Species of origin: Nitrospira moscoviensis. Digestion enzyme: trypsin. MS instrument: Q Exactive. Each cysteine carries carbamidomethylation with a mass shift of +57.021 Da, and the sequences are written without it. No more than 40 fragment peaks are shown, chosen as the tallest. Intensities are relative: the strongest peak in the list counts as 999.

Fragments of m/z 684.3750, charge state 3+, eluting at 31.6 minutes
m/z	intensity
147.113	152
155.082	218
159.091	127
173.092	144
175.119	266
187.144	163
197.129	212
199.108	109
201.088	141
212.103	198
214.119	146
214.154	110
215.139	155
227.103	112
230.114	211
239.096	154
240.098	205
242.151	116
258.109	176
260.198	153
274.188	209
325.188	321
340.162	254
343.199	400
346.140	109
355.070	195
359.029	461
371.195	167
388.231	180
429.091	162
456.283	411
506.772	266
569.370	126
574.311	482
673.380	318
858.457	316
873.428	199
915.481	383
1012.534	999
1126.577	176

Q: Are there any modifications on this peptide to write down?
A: The answer is no.

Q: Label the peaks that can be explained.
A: {"y1 +R": 175.119, "y2 +V": 274.188, "y3 +N": 388.231, "y4 +W": 574.311, "y5 +V": 673.380, "y7 +GQ": 858.457, "y8 +G": 915.481, "y9 +P": 1012.534, "y9²⁺": 506.772, "y10 +N": 1126.577, "b2 +IT": 215.139, "b3 +Q": 343.199, "b4 +L": 456.283, "b5 +I": 569.370, "b2-H2O": 197.129, "b3-H2O": 325.188, "a2": 187.144, "PG internal": 155.082, "NP internal": 212.103, "VN internal": 214.119, "QL-CO internal": 214.154, "TQ internal": 230.114, "EQ-H2O internal": 240.098, "QL internal": 242.151, "EQ internal": 258.109, "PGGQ internal": 340.162, "IEQ internal": 371.195, "W immonium": 159.091}

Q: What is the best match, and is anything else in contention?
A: {"ITQLIEQVNPGGQVWNVR": 0.99}